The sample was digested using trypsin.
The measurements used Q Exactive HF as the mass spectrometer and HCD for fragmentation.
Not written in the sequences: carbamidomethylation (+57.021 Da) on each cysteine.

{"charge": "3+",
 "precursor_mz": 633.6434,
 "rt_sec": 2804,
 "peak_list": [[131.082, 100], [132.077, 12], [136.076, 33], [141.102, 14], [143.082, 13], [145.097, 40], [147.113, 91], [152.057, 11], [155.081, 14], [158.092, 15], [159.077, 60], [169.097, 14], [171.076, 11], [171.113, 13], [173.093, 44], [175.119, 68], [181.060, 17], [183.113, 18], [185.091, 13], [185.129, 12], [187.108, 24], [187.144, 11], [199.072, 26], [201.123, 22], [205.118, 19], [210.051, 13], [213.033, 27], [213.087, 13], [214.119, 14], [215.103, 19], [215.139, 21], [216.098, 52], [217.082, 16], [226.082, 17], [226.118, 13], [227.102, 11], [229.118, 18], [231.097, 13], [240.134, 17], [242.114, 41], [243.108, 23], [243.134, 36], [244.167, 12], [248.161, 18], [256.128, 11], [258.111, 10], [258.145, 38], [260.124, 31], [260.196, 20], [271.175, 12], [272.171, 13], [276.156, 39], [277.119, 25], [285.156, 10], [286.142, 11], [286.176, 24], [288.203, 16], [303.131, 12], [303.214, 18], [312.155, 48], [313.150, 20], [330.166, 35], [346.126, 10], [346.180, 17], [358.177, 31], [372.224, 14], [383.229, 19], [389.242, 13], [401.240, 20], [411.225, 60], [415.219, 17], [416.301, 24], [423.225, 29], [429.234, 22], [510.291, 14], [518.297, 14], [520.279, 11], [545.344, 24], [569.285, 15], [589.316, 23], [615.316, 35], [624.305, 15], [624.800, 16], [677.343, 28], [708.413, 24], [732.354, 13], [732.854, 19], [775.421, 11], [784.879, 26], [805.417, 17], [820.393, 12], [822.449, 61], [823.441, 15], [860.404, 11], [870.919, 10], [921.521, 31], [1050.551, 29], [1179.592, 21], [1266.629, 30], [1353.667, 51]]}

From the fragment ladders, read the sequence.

With a charge of 3+, the precursor at m/z 633.6434 amounts to 1897.908 Da as a neutral molecule.

y series from the C-terminal end, starting value H2O + H+ (19.018):
y1 147.113: +128.095 = K
y2 303.214: +156.101 = R
y3 416.301: +113.087 = L/I
y4 545.344: +129.043 = E
y5 708.413: +163.069 = Y
y6 822.449: +114.036 = N
y7 921.521: +99.072 = V
y8 1050.551: +129.030 = E
y9 1179.592: +129.041 = E
y10 1266.629: +87.037 = S
y11 1353.667: +87.038 = S
From the final y ion to the whole peptide (MH+): 545.25 = a gap, not read here

Starting from a proton (1.007), the b series reads from the N-terminus:
b2 159.077: +158.070 = a gap that fits A + S, or G + T (order open)
b3 260.124: +101.047 = T

b 260.124 plus y 1353.667 differs from the neutral mass plus two protons by 286.13 = a gap, not read here

From these steps alone: {158.070}T{286.13}SSEEVNYELRK. Mass does not tell L from I, so L stands for either.

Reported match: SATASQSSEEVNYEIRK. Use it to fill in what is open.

SA accounts for the 158.070 gap (calc. 158.069).
ASQ accounts for the 286.13 gap (calc. 286.128).
Whole peptide: calculated 1897.902 Da, measured 1897.908.

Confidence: 99%
Peak annotations: a2 (131.082) | y1 (147.113) | y6 (822.449) | b2 (159.077) | y11 (1353.667) | b3-H2O (242.114) | immonium Y (136.076) | b3 (260.124) | y7 (921.521) | y10 (1266.629) | y8 (1050.551) | y11(2+) (677.343) | y13(2+) (784.879) | y3 (416.301) | y5 (708.413) | y4 (545.344) | y9 (1179.592) | b4-H2O (313.150) | y12-NH3(2+) (732.854) | y2 (303.214) | y6-NH3 (805.417) | y12-H2O(2+) (732.354) | y14(2+) (820.393) | internal-SQS (303.131) | y15(2+) (870.919) | internal-SEE (346.126)